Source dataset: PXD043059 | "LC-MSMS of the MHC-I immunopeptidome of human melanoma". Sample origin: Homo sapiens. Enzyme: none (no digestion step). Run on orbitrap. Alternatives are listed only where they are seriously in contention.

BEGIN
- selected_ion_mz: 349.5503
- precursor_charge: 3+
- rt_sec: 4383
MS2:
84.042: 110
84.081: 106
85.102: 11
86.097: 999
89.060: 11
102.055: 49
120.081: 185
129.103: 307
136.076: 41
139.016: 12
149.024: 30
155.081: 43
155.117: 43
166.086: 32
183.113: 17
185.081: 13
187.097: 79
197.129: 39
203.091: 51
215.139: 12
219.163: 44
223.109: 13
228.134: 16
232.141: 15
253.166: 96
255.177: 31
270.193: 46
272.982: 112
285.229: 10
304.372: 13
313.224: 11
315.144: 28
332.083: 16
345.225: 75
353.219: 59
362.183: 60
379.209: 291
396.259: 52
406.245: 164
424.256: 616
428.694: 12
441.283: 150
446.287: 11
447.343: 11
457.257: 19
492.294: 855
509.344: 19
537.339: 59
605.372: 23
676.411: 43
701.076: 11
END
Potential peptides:
- ELKAILRGF [99%]
Modified residues: none
Molecular formula: C49H83N13O12
Calculated monoisotopic mass: 1045.6284 Da
Error: +0.6 ppm
Cleavages seen: 6 of 8
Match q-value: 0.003
Organism: Homo sapiens
Neutral mass: 1045.629 Da
Order taken from the database: E1-K3
Peak labels:
| m/z | ion |
|---|---|
| 86.097 | immonium L/I |
| 492.294 | y4 |
| 424.256 | b4-18 |
| 379.209 | y3 |
| 120.081 | immonium F |
| 441.283 | b8^2 |
| 84.081 | immonium K-17 |
| 362.183 | y3-17 |
| 353.219 | b3-18 |
| 537.339 | b5-18 |
| 102.055 | a1 |
| 270.193 | int LR |
| 676.411 | y6 |
| 166.086 | y1 |
| 605.372 | y5 |
| 223.109 | y2 |
| 215.139 | a2 |
| 313.224 | int LKA |